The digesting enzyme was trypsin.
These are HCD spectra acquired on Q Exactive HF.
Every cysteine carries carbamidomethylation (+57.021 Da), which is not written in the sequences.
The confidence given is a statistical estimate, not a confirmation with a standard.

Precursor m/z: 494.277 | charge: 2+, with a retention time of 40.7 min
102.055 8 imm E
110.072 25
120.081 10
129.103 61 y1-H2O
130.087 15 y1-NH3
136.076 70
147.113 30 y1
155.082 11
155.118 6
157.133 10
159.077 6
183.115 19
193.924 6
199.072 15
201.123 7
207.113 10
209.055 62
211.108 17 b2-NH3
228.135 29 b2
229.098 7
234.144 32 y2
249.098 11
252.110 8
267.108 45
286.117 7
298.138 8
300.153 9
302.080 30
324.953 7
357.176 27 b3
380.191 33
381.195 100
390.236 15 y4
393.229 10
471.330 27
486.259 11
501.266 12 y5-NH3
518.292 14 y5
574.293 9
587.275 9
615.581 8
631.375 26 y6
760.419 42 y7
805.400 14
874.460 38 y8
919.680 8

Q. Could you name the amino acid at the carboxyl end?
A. The residue is lysine (K).

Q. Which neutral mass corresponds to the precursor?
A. The calculation (m/z − 1.00728) × 2 returns 986.539 Da.

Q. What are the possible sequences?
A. LNELQGVSK [99%]